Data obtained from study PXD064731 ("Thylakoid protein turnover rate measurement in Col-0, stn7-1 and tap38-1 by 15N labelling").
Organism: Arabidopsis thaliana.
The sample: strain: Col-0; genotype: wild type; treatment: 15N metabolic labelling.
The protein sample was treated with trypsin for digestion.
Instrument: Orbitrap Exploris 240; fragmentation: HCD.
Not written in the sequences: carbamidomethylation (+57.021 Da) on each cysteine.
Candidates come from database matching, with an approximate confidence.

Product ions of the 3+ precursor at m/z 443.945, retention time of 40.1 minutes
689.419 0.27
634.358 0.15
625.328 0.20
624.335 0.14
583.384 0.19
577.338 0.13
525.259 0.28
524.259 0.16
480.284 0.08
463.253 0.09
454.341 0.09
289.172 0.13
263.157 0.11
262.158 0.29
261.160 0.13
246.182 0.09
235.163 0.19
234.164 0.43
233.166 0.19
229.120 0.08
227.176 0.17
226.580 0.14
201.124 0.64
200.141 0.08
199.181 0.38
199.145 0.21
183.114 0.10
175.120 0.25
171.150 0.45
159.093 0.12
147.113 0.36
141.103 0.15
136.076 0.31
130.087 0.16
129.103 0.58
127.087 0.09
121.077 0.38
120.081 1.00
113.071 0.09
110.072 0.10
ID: KLLVELGPAYVK
ID confidence: confident
Modifications: none
Chemical formula: C64H108N14O16
Intensity explained: 26%
Cleavages seen: 7 of 11
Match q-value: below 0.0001
Observed mass: 1328.813 Da
Peak annotations:
689.419 0.27 n/a
634.358 0.15 y_6
625.328 0.20 n/a
624.335 0.14 n/a
583.384 0.19 b_5
577.338 0.13 y_5
525.259 0.28 n/a
524.259 0.16 n/a
480.284 0.08 y_4
463.253 0.09 y_4-NH3
454.341 0.09 b_4
289.172 0.13 y_5++
263.157 0.11 n/a
262.158 0.29 n/a
261.160 0.13 n/a
246.182 0.09 y_2
235.163 0.19 n/a
234.164 0.43 n/a
233.166 0.19 n/a
229.120 0.08 n/a
227.176 0.17 n/a
226.580 0.14 n/a
201.124 0.64 n/a
200.141 0.08 n/a
199.181 0.38 n/a
199.145 0.21 n/a
183.114 0.10 n/a
175.120 0.25 n/a
171.150 0.45 n/a
159.093 0.12 n/a
147.113 0.36 y_1
141.103 0.15 n/a
136.076 0.31 imm Y
130.087 0.16 y_1-NH3
129.103 0.58 y_1-H2O
127.087 0.09 n/a
121.077 0.38 n/a
120.081 1.00 n/a
113.071 0.09 n/a
110.072 0.10 n/a